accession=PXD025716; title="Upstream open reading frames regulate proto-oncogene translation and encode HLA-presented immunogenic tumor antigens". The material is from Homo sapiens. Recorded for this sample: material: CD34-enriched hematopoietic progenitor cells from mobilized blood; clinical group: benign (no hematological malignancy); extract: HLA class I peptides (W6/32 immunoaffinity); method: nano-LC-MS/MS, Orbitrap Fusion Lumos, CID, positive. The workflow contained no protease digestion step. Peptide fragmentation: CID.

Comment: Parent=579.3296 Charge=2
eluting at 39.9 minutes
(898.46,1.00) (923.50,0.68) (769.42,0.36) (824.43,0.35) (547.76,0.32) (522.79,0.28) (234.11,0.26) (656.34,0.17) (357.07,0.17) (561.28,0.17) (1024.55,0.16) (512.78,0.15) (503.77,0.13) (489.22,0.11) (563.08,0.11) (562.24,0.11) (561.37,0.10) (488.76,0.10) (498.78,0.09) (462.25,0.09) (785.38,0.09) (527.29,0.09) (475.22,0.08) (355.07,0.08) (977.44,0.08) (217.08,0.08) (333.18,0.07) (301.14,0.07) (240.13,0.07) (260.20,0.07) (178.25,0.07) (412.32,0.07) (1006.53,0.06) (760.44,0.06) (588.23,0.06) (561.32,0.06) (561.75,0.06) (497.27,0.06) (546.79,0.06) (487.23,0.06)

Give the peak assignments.
y2 at 260.20, b4 at 527.29, b5 at 656.34, b6 at 769.42, b7 at 898.46

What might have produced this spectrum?
RLQEELEKL
Reliability: high, 95%
Could also be: ERLQELEKI, very low, 5%
Different peptides fit this precursor.

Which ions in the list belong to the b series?
b4, b5, b6 and b7.

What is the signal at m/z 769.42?
What appears at m/z 769.42 is b6, namely the first 6 residues (RLQEEL), charge 1+.

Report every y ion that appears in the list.
y2.

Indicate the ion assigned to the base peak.
The peak at m/z 898.46 is assigned to b7, which represents the first 7 residues (RLQEELE), charge 1+.